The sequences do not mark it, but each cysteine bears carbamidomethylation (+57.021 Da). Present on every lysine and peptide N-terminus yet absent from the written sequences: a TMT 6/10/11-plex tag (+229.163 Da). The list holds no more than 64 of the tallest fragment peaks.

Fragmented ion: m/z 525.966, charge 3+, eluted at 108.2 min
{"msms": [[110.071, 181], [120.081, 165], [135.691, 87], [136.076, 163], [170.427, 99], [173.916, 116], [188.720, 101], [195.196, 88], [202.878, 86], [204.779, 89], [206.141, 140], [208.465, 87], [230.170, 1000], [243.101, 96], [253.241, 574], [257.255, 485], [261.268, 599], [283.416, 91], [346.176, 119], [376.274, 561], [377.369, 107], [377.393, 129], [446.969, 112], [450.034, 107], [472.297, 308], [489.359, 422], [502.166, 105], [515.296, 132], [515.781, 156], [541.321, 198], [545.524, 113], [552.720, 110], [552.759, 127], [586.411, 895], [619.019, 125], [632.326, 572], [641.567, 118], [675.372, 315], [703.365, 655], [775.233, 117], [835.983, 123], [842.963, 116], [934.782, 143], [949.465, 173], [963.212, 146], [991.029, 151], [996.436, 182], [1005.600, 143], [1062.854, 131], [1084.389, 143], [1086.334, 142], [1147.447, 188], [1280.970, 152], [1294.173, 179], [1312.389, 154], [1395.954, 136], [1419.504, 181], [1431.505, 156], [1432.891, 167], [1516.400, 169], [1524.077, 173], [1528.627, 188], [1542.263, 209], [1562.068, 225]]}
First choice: ELCAATDPIK (0.99)
Modifications: only the fixed ones
Formula: C63[13C]8H120N14[15N]2O21S
Organism: Mytilus galloprovincialis
Precursor neutral mass: 1574.876 Da
Marked peaks:
376.274 → y1 +K
489.359 → y2 +I
586.411 → y3 +P
472.297 → b2 +EL
632.326 → b3 +C
703.365 → b4 +A
675.372 → a4
230.170 → intact tag

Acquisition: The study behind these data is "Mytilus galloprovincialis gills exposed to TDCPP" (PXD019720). Species: Mytilus galloprovincialis. Protease for the digest: trypsin. Data were collected on LTQ Orbitrap Elite.